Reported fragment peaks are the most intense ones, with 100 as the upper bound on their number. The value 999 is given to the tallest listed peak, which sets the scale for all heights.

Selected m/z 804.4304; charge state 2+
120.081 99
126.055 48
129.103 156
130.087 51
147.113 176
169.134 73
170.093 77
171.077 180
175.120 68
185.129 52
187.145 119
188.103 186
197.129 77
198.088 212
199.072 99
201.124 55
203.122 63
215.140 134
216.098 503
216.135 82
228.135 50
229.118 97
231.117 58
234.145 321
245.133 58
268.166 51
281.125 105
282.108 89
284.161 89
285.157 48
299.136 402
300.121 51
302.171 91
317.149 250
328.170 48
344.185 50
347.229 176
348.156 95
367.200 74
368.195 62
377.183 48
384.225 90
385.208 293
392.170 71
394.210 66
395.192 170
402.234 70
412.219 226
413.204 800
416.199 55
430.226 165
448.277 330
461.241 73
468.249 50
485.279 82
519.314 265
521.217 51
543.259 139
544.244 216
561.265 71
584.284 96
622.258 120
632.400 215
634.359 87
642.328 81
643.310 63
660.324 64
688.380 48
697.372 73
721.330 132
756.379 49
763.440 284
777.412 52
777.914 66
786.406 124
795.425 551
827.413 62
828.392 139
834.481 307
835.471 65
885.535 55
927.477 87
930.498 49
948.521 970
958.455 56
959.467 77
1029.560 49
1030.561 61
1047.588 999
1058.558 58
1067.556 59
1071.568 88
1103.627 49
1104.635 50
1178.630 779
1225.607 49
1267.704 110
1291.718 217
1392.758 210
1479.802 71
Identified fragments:
129.103 y1-H2O
130.087 y1-NH3
147.113 y1
185.129 LA internal
187.145 TL-CO internal
188.103 a2
197.129 TL-H2O internal
198.088 b2-H2O
199.072 b2-NH3
201.124 LS internal
203.122 MV-CO internal
215.140 TL internal
216.098 b2
216.135 y2-H2O
231.117 MV internal
234.145 y2
245.133 LM internal
284.161 STL-H2O internal
285.157 VNA internal
299.136 b3-H2O
300.121 b3-NH3
302.171 STL internal
317.149 b3
347.229 y3
402.234 a4
412.219 b4-H2O
413.204 b4-NH3
416.199 MVNA internal
430.226 b4
448.277 y4
519.314 y5
543.259 b5-H2O
544.244 b5-NH3
632.400 y6
642.328 b6-H2O
643.310 b6-NH3
756.379 b7-H2O
763.440 y7
795.425 precursor-H2O++
827.413 b8-H2O
828.392 b8-NH3
834.481 y8
835.471 y8 13C
948.521 y9
958.455 b9-H2O
1030.561 y10-NH3
1047.588 y10
1178.630 y11
1291.718 y12
1392.758 y13
1479.802 y14
Interpretation: QSTLMVNAMLATLSK
Est. probability: 0.99
Modified residues: none
Monoisotopic mass: 1606.8422 Da
Error: +2.5 ppm
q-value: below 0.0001
Neutral mass: 1606.846 Da

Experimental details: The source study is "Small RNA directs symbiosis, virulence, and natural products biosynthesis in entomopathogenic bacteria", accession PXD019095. Sample species: Photorhabdus laumondii. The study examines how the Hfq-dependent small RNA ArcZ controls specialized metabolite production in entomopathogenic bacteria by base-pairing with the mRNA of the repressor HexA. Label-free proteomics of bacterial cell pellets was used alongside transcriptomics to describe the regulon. The digest was prepared with trypsin. Instrument for these spectra: Q Exactive.